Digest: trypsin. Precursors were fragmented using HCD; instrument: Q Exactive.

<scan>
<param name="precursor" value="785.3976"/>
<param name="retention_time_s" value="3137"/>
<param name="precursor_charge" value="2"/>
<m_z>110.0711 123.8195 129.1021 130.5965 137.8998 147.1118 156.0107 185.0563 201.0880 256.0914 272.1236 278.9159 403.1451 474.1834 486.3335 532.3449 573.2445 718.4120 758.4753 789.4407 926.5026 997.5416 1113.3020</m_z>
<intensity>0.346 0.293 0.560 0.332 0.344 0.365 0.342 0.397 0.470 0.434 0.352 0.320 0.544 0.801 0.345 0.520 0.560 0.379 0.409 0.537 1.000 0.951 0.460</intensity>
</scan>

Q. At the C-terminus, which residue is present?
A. K, that is, lysine.

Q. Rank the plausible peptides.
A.
- DSAEAVAHAADSKGLK: secure, 99%

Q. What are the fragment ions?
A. 110.0711 -> H immonium; 129.1021 -> y1-H2O+; 147.1118 -> y1+; 185.0563 -> b2-H2O+; 201.0880 -> internal AE; 256.0914 -> b3-H2O+; 272.1236 -> internal AEA; 403.1451 -> b4+; 474.1834 -> b5+; 532.3449 -> y5+; 573.2445 -> b6+; 718.4120 -> y7+; 789.4407 -> y8+; 926.5026 -> y9+; 997.5416 -> y10+

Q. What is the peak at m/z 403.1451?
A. The peak at m/z 403.1451 is b4+: the first 4 residues (DSAE), charge 1+.

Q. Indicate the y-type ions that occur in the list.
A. y1, y5, y7, y8, y9 and y10.

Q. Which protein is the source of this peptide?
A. Uncharacterized protein (LtaPh_3618400, A0A640KW77, Leishmania tarentolae), residues 66 to 81; it is shared, with other genes numbering 2.

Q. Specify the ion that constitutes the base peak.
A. The peak at m/z 926.5026 is y9+: the last 9 residues (HAADSKGLK), charge 1+.